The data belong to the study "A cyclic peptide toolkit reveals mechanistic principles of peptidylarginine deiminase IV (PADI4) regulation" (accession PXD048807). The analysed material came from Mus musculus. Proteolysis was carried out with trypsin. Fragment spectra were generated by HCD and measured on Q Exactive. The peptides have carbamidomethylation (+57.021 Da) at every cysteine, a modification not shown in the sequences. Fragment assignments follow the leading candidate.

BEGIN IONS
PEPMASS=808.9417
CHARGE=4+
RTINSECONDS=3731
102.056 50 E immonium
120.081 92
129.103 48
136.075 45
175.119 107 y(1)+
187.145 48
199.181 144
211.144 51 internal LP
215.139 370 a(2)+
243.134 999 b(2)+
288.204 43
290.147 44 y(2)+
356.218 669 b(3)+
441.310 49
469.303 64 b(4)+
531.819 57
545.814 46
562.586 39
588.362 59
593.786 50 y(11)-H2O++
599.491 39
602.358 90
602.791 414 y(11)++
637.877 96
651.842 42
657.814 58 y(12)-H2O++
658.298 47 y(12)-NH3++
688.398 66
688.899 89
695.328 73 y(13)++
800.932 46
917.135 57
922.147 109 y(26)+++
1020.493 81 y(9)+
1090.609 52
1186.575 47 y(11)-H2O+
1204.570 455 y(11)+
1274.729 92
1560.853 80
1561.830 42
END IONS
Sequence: LELLPDTLLRPSPLLATGQPSGSEDLTKDR
Chance of being right: 0.90
Other possibilities: none
PTMs: none
Chemical formula: C141H238N38O48
Mass error: +0.8 ppm
Backbone bonds with an ion: 8 of 29
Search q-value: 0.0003
Source protein: Nuclear receptor corepressor 2 (Ncor2, Q9WU42)
Precursor neutral mass: 3231.738 Da
Stretches of unproven order: L1-E2, P5-T17, G18-Q19, P20-S21, G22-K28